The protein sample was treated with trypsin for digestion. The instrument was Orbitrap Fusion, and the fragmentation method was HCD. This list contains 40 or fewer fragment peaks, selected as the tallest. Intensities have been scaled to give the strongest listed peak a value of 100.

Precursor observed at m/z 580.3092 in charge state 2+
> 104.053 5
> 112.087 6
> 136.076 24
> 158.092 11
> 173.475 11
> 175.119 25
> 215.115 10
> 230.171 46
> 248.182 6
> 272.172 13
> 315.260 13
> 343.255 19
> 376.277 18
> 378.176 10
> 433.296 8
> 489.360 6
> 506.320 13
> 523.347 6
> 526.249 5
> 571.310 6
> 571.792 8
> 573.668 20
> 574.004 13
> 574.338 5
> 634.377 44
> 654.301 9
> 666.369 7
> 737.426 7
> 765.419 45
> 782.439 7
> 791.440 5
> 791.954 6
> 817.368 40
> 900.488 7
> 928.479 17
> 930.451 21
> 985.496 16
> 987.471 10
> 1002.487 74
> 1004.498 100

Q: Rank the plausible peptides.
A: [TMT6plex]-LYQMYGR
P(correct): 0.99

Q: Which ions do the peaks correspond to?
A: 104.053 = immonium M, 112.087 = immonium R-NH3, 136.076 = immonium Y, 158.092 = y1-NH3+, 175.119 = y1+, 215.115 = y2-NH3+, 230.171 = cleaved tag, 315.260 = a1+, 343.255 = b1+, 378.176 = y3-NH3+, 506.320 = b2+, 526.249 = y4+, 571.310 = prec-H2O++, 571.792 = prec-NH3++, 634.377 = b3+, 654.301 = y5+, 737.426 = a4+, 765.419 = b4+, 817.368 = y6+, 900.488 = a5+, 928.479 = b5+, 985.496 = b6+

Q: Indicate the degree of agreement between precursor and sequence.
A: theoretical_mz=580.3102; error=-1.7 ppm.

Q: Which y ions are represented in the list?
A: y1, y4, y5 and y6.